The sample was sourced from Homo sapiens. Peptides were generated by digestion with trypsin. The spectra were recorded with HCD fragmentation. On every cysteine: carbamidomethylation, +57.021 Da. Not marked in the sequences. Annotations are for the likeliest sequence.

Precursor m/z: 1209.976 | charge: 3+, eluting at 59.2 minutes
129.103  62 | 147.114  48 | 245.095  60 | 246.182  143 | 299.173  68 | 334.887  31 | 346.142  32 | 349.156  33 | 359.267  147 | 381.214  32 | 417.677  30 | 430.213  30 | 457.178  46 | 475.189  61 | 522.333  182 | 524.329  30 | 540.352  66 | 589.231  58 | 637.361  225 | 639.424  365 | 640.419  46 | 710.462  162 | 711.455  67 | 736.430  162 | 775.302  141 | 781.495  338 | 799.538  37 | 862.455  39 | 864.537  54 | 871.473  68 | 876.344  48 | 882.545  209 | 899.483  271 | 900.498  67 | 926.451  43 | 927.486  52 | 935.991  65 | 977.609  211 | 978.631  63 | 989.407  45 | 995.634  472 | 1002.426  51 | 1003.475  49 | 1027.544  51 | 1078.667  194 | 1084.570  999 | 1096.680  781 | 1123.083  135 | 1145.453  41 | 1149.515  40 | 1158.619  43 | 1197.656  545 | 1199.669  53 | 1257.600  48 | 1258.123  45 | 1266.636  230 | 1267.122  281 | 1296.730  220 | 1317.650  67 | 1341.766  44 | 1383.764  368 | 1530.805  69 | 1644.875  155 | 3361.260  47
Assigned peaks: 129.10: y1-H2O, 147.11: y1, 245.10: internal PM[+15.9949], 246.18: y2, 299.17: internal LQG, 349.16: internal NFS, 359.27: y3, 475.19: internal PM[+15.9949]TE, 522.33: y4, 540.35: b5, 589.23: internal PM[+15.9949]TEN, 637.36: y5, 639.42: b6, 710.46: b7, 736.43: y6, 781.50: b8, 862.46: b17-H2O++, 864.54: b9-H2O, 871.47: b17++, 882.55: b9, 899.48: y7, 927.49: b18-NH3++, 935.99: b18++, 977.61: b10-H2O, 995.63: b10, 1027.54: y8, 1078.67: b11-H2O, 1084.57: y9, 1096.68: b11, 1123.08: b21++, 1197.66: y10, 1258.12: y22-NH3++, 1266.64: y22++, 1296.73: y11, 1383.76: y12, 1644.88: y14
Candidate: KLQGLVAATITPM[+15.9949]TENGEINFSVIGQYVDYLVK
Probability: 99%
Mods: oxidation on M13; Molecular formula: C164H263N39O51S; Monoisotopic mass: 3626.8906 Da; Share of listed intensity explained: 82%; Backbone bonds with an ion: 22 of 32; Protein: N-acetylneuraminate lyase (NPL, Q9BXD5); Location: 7-39; Protein's organism: Homo sapiens; Precursor neutral mass: 3626.906 Da; Residues the ladder does not order: K1-L5, P12-G17, N20-F21